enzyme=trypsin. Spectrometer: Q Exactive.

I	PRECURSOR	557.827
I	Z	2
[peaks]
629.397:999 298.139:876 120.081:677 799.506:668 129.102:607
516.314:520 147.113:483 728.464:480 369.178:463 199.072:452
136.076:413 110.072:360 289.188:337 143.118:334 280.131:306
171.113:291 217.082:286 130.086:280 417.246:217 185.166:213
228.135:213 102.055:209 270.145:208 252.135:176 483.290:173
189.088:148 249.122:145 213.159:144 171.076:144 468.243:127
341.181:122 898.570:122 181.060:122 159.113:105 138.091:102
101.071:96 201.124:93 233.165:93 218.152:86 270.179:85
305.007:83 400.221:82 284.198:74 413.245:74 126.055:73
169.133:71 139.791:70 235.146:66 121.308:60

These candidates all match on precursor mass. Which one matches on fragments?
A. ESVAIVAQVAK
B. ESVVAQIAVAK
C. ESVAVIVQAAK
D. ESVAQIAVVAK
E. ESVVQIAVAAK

Option: C; peptide: ESVAVIVQAAK.

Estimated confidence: 0.99
Peak annotations:
101.07,immonium Q
102.06,a1
129.10,y1-H2O
130.09,y1-NH3
143.12,int VA-CO
147.11,y1
171.11,int VA
185.17,int VI-CO
189.09,a2
199.07,b2-H2O
201.12,y2-NH3
213.16,int VI
217.08,b2
218.15,y2
228.14,int VQ
270.18,int VAV
284.20,int AVI
289.19,y3
298.14,b3-H2O
369.18,b4-H2O
400.22,y4-NH3
417.25,y4
468.24,b5-H2O
516.31,y5
629.40,y6
728.46,y7
799.51,y8
898.57,y9